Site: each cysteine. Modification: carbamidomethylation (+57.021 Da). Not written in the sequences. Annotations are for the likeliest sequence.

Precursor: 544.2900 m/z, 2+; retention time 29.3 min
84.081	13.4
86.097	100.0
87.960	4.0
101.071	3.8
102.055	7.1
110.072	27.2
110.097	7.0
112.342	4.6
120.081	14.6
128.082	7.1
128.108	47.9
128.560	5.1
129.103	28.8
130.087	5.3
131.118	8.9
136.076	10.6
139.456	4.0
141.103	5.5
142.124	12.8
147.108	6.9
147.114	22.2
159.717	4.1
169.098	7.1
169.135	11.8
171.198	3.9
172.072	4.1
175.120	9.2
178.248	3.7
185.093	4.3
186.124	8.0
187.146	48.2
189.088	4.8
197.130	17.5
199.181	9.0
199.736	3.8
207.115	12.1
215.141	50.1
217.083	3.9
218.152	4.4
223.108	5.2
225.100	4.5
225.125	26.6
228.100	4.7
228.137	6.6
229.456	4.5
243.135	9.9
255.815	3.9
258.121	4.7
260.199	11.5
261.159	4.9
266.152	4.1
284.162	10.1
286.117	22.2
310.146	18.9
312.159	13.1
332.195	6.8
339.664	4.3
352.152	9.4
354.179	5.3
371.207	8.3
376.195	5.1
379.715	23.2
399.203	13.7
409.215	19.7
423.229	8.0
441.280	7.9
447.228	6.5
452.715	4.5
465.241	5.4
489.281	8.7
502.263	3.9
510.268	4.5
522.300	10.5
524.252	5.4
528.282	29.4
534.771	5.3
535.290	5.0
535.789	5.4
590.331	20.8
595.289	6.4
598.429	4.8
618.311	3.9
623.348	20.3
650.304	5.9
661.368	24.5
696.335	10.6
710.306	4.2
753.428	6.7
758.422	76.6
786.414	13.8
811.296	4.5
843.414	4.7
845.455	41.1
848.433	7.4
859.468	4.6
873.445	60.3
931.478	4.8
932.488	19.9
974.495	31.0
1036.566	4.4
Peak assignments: 147.114 -> y1 +K, 310.146 -> y2 +M[Dioxidation], 409.215 -> y3 +V, 522.300 -> y4 +L, 623.348 -> y5 +T, 786.414 -> y6 +Y, 873.445 -> y7 +S, 974.495 -> y8 +T, 215.141 -> b2 +IT, 465.241 -> b4 +SY, 129.103 -> y1-H2O, 130.087 -> y1-NH3, 197.130 -> b2-H2O, 284.162 -> b3-H2O, 447.228 -> b4-H2O, 187.146 -> a2, 535.290 -> precursor-H2O^2, 352.152 -> TSY internal, 376.195 -> LVM[Dioxidation] internal, 84.081 -> K-NH3 immonium, 86.097 -> L/I immonium, 136.076 -> Y immonium, 535.789 -> precursor-H2O^2 M+1
First choice: ITSYTLVM[Dioxidation]K
Reliability: fairly high
Mods: dioxidation on M8
Molecular formula: C48H82N10O16S
Theoretical neutral mass: 1086.5631 Da
Matched intensity: 40%
Precursor neutral mass: 1086.565 Da
Order taken from the database: none

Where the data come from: This one is from Prevotella intermedia ATCC 25611 = DSM 20706. Experimental condition: strain: ATCC 25611. Digestion of the proteins employed trypsin. Spectrometer: Orbitrap Fusion Lumos.